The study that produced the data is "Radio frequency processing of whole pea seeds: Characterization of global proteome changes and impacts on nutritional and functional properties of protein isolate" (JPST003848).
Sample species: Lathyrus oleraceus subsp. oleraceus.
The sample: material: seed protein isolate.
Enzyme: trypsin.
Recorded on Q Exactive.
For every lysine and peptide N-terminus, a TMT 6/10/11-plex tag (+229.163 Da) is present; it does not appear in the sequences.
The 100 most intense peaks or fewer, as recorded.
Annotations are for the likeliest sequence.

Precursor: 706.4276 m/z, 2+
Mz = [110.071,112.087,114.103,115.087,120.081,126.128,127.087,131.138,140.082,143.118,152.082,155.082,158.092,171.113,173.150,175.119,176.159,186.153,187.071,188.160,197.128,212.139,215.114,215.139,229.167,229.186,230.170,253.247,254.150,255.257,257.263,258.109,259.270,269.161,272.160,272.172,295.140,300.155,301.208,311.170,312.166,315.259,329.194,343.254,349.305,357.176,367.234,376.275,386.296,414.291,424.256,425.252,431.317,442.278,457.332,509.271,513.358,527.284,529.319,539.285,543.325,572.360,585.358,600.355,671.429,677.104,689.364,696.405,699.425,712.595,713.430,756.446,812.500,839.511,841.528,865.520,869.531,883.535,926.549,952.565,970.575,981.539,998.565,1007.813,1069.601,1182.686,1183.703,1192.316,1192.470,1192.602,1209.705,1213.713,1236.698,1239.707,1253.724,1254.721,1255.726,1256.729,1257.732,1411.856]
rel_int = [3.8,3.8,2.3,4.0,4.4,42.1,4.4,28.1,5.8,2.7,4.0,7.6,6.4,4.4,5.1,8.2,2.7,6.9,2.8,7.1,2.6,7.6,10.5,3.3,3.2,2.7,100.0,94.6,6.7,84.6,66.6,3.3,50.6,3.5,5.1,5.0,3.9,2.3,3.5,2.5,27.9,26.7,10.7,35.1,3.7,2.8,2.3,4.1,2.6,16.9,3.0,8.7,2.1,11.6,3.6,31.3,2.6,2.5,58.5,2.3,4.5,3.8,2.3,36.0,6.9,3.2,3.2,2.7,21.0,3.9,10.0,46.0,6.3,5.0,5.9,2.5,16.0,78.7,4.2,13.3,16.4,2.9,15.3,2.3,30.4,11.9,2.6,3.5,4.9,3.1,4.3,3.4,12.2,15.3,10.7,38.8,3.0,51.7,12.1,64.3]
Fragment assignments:
y1 +R 175.119
y2 +P 272.172
y3 +G 329.194
y4 +L 442.278
y5 +T 543.325
y7 +GL 713.430
y8 +V 812.500
y9 +A 883.535
y10 +D 998.565
y11 +A 1069.601
b1 +L 343.254
b2 +A 414.291
b3 +D 529.319
b4 +A 600.355
b5 +V 699.425
b6 +G 756.446
b7 +L 869.531
b8 +T 970.575
y1-NH3 158.092
y3-NH3 312.166
y4-NH3 425.252
y7-NH3 696.405
y9-H2O 865.520
y10-NH3 981.539
b8-H2O 952.565
a1 315.259
a2 386.296
a4 572.360
a5 671.429
parent 1411.856
internal GLT-H2O 254.150
internal ADA 258.109
internal GLT 272.160
internal ADAV 357.176
imm. R-NH3 112.087
cleaved tag 230.170
tag reporter 126.128
tag reporter 131.138
Shortlist:
- LADAVGLTLGPR (0.99)
Mods: only the fixed ones | Formula: C60[13C]4H111N16[15N]O18 | Intensity explained: 54% | Backbone bonds with an ion: 11 of 11 | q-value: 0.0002